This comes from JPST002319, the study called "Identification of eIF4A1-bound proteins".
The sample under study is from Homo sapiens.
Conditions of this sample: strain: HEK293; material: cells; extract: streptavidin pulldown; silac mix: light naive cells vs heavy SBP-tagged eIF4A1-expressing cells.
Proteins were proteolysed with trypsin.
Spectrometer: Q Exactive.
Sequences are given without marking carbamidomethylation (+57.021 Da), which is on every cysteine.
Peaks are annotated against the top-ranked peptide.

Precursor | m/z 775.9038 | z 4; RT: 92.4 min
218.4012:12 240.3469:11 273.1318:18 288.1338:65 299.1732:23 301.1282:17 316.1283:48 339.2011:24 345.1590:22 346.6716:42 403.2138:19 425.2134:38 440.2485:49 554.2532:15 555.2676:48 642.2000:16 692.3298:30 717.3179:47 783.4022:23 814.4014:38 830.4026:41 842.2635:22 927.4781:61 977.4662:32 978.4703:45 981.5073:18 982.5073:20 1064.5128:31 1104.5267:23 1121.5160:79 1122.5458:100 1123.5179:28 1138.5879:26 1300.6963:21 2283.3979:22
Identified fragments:
339.2011	y3
440.2485	y4
555.2676	y5
692.3298	y6
346.6716	y6++
403.2138	y7++
554.2532	b4
814.4014	b6
927.4781	b7
1300.6963	b10
783.4022	b12++
1121.5160	y10-NH3
299.1732	internal QVA
Candidates, best first:
- ER[Label:13C(6)15N(4)]EEFLIPIYHQVAVQFADLHDTPGR[Label:13C(6)15N(4)]: probable, 90%
PTMs: a heavy SILAC label on R2 and a heavy SILAC label on R26
Chemical formula: C128[13C]12H210N30[15N]8O41
Calculated monoisotopic mass: 3099.5681 Da
Precursor error: +5.8 ppm
From protein: Acetyl-CoA carboxylase 1 (ACACA, Q13085)
Position in protein: 2170-2195
Species: Homo sapiens
Order taken from the database: E1-E4, F5-L6, P8-Y10, H11-Q12, V13-D19, P24-R26